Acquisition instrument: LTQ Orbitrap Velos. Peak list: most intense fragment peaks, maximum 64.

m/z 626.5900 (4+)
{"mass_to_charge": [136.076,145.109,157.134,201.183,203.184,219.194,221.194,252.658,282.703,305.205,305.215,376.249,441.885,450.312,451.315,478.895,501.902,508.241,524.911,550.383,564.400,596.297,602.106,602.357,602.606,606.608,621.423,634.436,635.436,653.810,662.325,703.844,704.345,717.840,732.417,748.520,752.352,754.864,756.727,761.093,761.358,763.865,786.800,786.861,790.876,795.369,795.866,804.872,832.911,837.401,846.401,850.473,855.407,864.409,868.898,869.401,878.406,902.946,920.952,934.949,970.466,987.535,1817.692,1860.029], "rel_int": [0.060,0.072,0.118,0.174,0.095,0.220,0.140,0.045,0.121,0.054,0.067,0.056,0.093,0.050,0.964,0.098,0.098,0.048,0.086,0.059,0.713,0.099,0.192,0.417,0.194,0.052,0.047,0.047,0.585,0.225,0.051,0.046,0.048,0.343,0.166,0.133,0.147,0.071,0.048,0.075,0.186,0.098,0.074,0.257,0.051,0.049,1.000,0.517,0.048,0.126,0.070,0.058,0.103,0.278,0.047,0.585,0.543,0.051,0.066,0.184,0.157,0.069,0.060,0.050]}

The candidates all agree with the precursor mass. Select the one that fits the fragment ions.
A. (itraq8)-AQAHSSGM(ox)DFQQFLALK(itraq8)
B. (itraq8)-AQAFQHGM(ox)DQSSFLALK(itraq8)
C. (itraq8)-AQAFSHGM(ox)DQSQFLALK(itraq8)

B, sequence (itraq8)-AQAFQHGM(ox)DQSSFLALK(itraq8).

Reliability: very high
Peak annotations: y2 2+ = 282.703 | cleaved tag = 305.215 | b1 = 376.249 | y1 = 451.315 | y2 = 564.400 | b8 2+ = 596.297 | y3 = 635.436 | b9 2+ = 653.810 | b10 2+ = 717.840 | y4 = 748.520 | b11-H2O 2+ = 752.352 | b11 2+ = 761.358 | b12-H2O 2+ = 795.866 | b12 2+ = 804.872 | b5 = 850.473 | b13-H2O 2+ = 869.401 | b13 2+ = 878.406 | b14 2+ = 934.949 | b15 2+ = 970.466 | b6 = 987.535